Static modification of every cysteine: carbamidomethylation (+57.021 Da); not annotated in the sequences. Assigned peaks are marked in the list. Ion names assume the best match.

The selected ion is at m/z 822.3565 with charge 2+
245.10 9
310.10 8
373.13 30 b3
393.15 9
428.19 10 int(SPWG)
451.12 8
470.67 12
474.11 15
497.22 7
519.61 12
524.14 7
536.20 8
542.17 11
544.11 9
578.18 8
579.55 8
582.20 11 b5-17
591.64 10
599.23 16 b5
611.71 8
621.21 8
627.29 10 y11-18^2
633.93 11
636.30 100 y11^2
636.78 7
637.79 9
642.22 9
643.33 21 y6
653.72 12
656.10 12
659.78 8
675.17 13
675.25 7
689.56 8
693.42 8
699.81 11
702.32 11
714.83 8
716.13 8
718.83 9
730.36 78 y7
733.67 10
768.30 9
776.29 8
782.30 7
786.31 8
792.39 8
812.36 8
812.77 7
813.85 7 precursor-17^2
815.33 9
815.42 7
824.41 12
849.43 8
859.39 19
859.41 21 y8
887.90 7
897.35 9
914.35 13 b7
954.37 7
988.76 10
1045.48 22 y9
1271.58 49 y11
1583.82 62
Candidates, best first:
* ENEPEWESPWGAGR (confidence 90%)
Elemental formula: C72H98N20O25; Calculated mass: 1642.7012 Da; Error: -1.7 ppm; Bond coverage: 5 of 13; Source protein: Cysteine--tRNA ligase (cysS, B8GZS3); Species: Caulobacter vibrioides

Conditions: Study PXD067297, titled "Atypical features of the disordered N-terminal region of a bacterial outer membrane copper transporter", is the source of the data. The sample under study is from Caulobacter vibrioides NA1000. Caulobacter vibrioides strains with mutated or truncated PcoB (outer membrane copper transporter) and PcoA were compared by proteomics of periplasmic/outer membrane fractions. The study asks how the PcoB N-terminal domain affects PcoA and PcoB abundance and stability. Experimental condition: strain: NA1000; medium: PYE. Proteolytic enzyme: trypsin. The mass spectrometer was timsTOF Pro.